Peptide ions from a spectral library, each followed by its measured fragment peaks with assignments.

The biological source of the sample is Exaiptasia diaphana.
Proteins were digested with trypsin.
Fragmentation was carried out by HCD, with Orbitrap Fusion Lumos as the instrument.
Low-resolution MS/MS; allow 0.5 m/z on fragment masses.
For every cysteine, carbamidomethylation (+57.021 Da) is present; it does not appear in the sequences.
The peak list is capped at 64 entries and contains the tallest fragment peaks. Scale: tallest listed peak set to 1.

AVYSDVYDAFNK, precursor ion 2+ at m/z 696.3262
113.09 ... 0.246,
120.13 ... 0.406 [imm F],
129.16 ... 0.585 [y(1)-H2O+],
130.13 ... 0.255,
136.11 ... 0.762 [imm Y],
143.16 ... 0.537 [a(2)+],
147.15 ... 0.228 [y(1)+],
157.11 ... 0.131,
159.11 ... 0.231,
171.14 ... 0.268 [b(2)+],
173.16 ... 0.162,
175.13 ... 0.217,
183.17 ... 0.179,
185.17 ... 0.178,
187.16 ... 0.255,
199.18 ... 0.167,
201.16 ... 0.316,
215.17 ... 0.254,
216.14 ... 0.134,
223.18 ... 0.135,
226.17 ... 0.225,
227.14 ... 0.142,
229.16 ... 0.217,
230.16 ... 0.147,
235.15 ... 0.152,
242.18 ... 0.137,
243.21 ... 0.152 [y(2)-H2O+],
244.17 ... 0.156 [y(2)-NH3+],
258.16 ... 0.136,
261.19 ... 0.138 [y(2)+],
290.24 ... 0.496,
318.22 ... 0.277,
366.25 ... 0.181,
370.15 ... 0.254,
371.19 ... 0.143,
387.22 ... 0.148,
404.30 ... 0.191,
405.28 ... 0.193,
408.29 ... 0.144 [y(3)+],
437.33 ... 0.206,
470.27 ... 0.139,
594.34 ... 0.216 [y(5)+],
631.40 ... 0.129,
663.48 ... 0.238,
664.38 ... 0.189,
674.34 ... 0.137,
678.48 ... 0.143,
699.44 ... 0.148,
757.41 ... 0.241 [y(6)+],
844.63 ... 0.130,
856.51 ... 0.197 [y(7)+],
873.49 ... 1.000,
874.49 ... 0.645,
875.60 ... 0.152,
918.54 ... 0.139,
919.59 ... 0.139,
971.51 ... 0.172 [y(8)+],
986.60 ... 0.143,
987.60 ... 0.137,
1058.54 ... 0.322 [y(9)+],
1059.58 ... 0.149 [y(9)+ isotope],
1073.59 ... 0.276,
1074.66 ... 0.171,
1221.60 ... 0.199 [y(10)+]
Confidence: 99%

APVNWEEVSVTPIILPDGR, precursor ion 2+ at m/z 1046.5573
120.09 ... 0.236,
129.15 ... 0.123,
136.02 ... 0.111,
141.13 ... 0.143 [a(2)+],
159.16 ... 0.108 [imm W],
169.10 ... 0.337 [b(2)+],
173.09 ... 0.157,
175.11 ... 0.182 [y(1)+],
187.12 ... 0.137,
197.11 ... 0.144,
201.12 ... 0.168,
227.13 ... 0.114,
232.17 ... 0.481 [y(2)+],
268.21 ... 0.132 [b(3)+],
301.09 ... 0.121,
311.21 ... 0.225,
312.25 ... 0.141,
382.18 ... 0.201 [b(4)+],
427.31 ... 0.108 [y(4)-NH3+],
430.28 ... 0.140,
444.26 ... 0.405 [y(4)+],
445.26 ... 0.146 [y(4)+ isotope],
497.26 ... 0.192,
517.42 ... 0.110,
524.38 ... 0.147,
540.25 ... 0.196 [a(5)+ or y(5)-NH3+],
541.29 ... 0.108,
551.35 ... 0.149 [b(5)-NH3+],
557.42 ... 0.282 [y(5)+],
558.33 ... 0.127 [y(5)+ isotope],
560.28 ... 0.129,
561.32 ... 0.127,
670.41 ... 0.218 [y(6)+],
674.27 ... 0.122,
680.28 ... 0.110 [b(6)-NH3+],
697.38 ... 0.137 [b(6)+],
755.33 ... 0.111,
809.45 ... 0.125 [b(7)-NH3+],
821.54 ... 0.117,
826.41 ... 0.142 [b(7)+],
827.41 ... 0.121,
828.56 ... 0.122,
854.32 ... 0.140,
880.53 ... 0.708 [y(8)+],
881.53 ... 0.265 [y(8)+ isotope],
908.56 ... 0.123 [b(8)-NH3+],
925.54 ... 0.172 [b(8)+],
950.41 ... 0.165,
981.61 ... 0.652 [y(9)+],
982.59 ... 0.249 [y(9)+ isotope],
994.44 ... 0.172 [b(9)-H2O+],
1080.71 ... 0.333 [y(10)+],
1081.65 ... 0.193 [y(10)+ isotope],
1167.75 ... 1.000 [y(11)+],
1168.74 ... 0.358 [y(11)+ isotope],
1194.58 ... 0.265 [b(11)-H2O+],
1195.57 ... 0.113,
1266.77 ... 0.455 [y(12)+],
1267.73 ... 0.229 [y(12)+ isotope],
1309.78 ... 0.188 [b(12)+],
1395.83 ... 0.258 [y(13)+],
1396.84 ... 0.156 [y(13)+ isotope],
1524.91 ... 0.232 [y(14)+],
1525.90 ... 0.144 [y(14)+ isotope]
Confidence: 99%